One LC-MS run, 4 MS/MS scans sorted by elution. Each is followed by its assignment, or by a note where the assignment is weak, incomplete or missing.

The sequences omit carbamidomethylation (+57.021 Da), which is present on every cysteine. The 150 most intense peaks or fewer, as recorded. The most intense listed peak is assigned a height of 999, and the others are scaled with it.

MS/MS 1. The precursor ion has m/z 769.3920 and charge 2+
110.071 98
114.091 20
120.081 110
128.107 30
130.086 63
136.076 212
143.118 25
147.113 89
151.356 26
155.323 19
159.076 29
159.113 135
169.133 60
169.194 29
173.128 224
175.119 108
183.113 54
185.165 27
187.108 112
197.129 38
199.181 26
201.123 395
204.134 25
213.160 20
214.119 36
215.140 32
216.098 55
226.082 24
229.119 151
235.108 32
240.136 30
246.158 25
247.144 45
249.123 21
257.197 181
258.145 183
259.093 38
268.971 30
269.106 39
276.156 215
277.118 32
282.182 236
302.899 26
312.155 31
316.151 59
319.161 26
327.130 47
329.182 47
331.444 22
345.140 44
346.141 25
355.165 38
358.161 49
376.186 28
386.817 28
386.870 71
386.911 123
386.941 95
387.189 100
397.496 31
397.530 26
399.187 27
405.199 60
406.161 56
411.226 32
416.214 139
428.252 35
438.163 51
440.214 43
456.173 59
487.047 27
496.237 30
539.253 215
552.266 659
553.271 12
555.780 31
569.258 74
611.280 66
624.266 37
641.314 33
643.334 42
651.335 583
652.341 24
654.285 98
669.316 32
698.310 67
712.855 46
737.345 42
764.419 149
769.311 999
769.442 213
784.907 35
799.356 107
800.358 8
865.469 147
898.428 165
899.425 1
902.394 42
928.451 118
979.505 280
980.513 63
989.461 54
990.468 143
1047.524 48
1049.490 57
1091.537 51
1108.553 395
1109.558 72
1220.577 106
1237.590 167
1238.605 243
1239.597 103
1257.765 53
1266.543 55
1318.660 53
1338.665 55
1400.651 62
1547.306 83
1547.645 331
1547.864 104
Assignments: y1 = 147.113, y2 = 276.156, y3 = 405.199, y4 = 552.266, y5 = 651.335, y6 = 764.419, y7 = 865.469, y8 = 979.505, y9 = 1108.553, y10 = 1237.590, b2 = 201.123, y1-NH3 = 130.086, y2-H2O = 258.145, y3-H2O = 387.189, y10-NH3 = 1220.577, y11-H2O = 1318.660, b2-H2O = 183.113, b3-H2O = 282.182, b4-H2O = 411.226, a2 = 173.128, int SV-CO = 159.113, int IV-CO = 185.165, int SV = 187.108, int TI-H2O = 197.129, int IV = 213.160, int TI = 215.140, int NT = 216.098, int VE = 229.119, int VF = 247.144, int FE-CO = 249.123, int EE = 259.093, int FE = 277.118, int SVE = 316.151, int ENT-H2O = 327.130, int NTI = 329.182, int ENT = 345.140, int VEE = 358.161, int VFE = 376.186, int FEE = 406.161, int NTIV = 428.252, F immonium = 120.081, y4 isotope = 553.271, y5 isotope = 652.341, y8 isotope = 980.513, y9 isotope = 1109.558
Leading candidate: LSVEENTIVFEEK selected as M+1 (firm)
Mods: none; Theoretical neutral mass: 1535.7719 Da

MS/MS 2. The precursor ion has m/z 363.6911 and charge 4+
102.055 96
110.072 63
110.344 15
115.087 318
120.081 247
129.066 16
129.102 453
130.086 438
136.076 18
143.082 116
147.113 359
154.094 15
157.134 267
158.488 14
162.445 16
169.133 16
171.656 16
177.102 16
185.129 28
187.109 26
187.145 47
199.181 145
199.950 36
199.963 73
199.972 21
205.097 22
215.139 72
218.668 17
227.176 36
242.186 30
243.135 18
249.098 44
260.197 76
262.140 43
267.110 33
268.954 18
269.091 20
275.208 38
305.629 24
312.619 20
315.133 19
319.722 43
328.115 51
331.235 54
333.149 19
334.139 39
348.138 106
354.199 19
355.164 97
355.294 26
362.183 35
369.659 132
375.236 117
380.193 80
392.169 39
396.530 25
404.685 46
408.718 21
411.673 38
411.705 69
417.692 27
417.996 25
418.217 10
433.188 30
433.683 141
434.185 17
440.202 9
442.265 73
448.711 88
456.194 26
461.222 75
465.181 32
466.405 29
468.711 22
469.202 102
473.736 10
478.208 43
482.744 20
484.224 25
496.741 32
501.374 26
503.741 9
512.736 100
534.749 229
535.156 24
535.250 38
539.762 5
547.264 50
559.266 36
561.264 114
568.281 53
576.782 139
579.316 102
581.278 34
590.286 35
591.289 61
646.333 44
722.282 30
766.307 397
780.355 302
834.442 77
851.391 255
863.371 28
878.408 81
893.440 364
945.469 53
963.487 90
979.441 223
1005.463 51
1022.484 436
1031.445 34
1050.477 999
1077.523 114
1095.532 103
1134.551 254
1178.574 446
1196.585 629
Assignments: y1 = 147.113, y2 = 260.197, y3 = 331.235, y9 = 1095.532, y10 = 1196.585, b2 = 143.082, b7 = 766.307, y1-H2O = 129.102, y1-NH3 = 130.086, y2-H2O = 242.186, y4-H2O = 442.265, y8-H2O = 963.487, y9-H2O = 1077.523, y9-NH3²⁺ = 539.762, y10-H2O = 1178.574, y10-NH3²⁺ = 590.286, y11-H2O²⁺ = 646.333, a2 = 115.087, E immonium = 102.055
Leading candidate: AALTNEQIIEAIK with a calcium ion in place of two protons (+37.947 Da) (unlocalised) (good)

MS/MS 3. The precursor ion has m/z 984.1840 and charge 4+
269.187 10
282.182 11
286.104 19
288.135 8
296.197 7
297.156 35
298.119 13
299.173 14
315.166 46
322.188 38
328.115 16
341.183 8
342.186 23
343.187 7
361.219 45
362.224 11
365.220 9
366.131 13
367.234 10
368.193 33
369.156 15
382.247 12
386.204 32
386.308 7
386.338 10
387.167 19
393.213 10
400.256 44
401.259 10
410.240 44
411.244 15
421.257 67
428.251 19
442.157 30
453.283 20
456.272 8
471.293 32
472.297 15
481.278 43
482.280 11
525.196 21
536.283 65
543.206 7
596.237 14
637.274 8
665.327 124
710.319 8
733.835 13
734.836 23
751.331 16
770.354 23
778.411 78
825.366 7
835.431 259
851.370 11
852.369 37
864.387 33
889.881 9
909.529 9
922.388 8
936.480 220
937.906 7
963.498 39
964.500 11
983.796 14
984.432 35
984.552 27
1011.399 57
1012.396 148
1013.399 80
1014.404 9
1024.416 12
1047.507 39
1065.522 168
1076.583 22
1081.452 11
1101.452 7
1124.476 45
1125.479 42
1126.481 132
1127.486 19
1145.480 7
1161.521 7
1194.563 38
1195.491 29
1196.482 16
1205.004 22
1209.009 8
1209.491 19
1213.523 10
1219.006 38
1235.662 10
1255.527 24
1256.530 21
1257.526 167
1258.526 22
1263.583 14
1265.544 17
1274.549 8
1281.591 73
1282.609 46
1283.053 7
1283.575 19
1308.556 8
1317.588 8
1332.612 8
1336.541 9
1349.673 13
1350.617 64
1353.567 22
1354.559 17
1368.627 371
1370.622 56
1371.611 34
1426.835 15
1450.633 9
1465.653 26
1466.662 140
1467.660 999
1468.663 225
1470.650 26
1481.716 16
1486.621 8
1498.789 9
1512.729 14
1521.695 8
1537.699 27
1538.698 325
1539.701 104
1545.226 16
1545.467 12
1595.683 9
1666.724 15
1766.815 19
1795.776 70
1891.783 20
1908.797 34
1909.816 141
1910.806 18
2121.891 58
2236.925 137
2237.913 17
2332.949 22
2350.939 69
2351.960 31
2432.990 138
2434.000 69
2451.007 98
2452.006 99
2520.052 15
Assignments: y2 = 322.188, y3 = 421.257, y4 = 536.283, y5 = 665.327, y6 = 778.411, y7 = 835.431, y8 = 936.480, y9 = 1065.522, y10 = 1194.563, y11 = 1281.591, y12 = 1368.627, y13 = 1481.716, b3 = 366.131, b7 = 864.387, b8 = 1024.416, b9 = 1081.452, b10 = 1195.491, b12 = 1353.567, b14 = 1595.683, b15 = 1666.724, b16 = 1795.776, b17 = 1909.816, b17³⁺ = 637.274, b19 = 2121.891, b20 = 2236.925, b23²⁺ = 1283.053, y9-H2O = 1047.507, y11-H2O = 1263.583, y12-H2O = 1350.617, b5-H2O = 596.237, b12-NH3 = 1336.541, b16-NH3²⁺ = 889.881, b21-H2O = 2332.949, b23-NH3²⁺ = 1274.549, int PDD = 328.115, int NPDD = 442.157, int PDDNT = 543.206, b12 isotope = 1354.559, b17 isotope = 1910.806, b20 isotope = 2237.913
Leading candidate: SYDTFLHCGNSANKAENPDDNTISSEETGLEDVFR selected as M+1 (good); alternatively SYDTFLHCGNSANKAENPDDN[+0.9840]TISSEETGLEDVFR (speculative)
Either deamidation, or the instrument picked a heavier isotope.
Mods: only the fixed ones; Theoretical neutral mass: 3931.7079 Da

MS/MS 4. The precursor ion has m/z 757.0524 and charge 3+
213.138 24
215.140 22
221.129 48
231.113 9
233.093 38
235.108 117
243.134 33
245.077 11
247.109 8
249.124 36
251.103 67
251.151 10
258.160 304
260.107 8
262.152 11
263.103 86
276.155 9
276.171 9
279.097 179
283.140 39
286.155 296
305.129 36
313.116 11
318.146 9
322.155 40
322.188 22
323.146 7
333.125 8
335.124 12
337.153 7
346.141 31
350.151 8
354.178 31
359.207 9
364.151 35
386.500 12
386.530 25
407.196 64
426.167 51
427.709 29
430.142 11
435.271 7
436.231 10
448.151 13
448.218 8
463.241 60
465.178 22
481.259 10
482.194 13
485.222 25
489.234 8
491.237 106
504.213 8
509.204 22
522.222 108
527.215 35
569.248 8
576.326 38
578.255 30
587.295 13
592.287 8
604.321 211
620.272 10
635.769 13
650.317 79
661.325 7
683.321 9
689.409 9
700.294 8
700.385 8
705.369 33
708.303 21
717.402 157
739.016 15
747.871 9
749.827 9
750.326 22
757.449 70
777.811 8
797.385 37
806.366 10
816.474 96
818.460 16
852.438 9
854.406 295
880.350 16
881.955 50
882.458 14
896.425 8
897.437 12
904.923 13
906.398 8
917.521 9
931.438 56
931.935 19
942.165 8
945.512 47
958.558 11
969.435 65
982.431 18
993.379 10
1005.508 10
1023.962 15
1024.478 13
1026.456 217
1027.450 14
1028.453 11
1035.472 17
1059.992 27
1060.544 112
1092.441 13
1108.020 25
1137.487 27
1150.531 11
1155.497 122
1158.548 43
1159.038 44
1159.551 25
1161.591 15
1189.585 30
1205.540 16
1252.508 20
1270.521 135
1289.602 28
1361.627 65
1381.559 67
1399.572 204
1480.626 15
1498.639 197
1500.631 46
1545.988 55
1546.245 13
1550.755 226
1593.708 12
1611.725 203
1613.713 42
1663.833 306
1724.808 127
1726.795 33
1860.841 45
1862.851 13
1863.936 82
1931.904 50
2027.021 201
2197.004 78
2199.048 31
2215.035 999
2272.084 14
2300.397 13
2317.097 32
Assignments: no ion series assigned
Leading candidate: no confident match

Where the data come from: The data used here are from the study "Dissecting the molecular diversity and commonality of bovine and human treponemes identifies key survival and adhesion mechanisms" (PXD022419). The sample: organism: Treponema phagedenis; material: cell pellet. Protein digestion was performed with trypsin. Run on Q Exactive.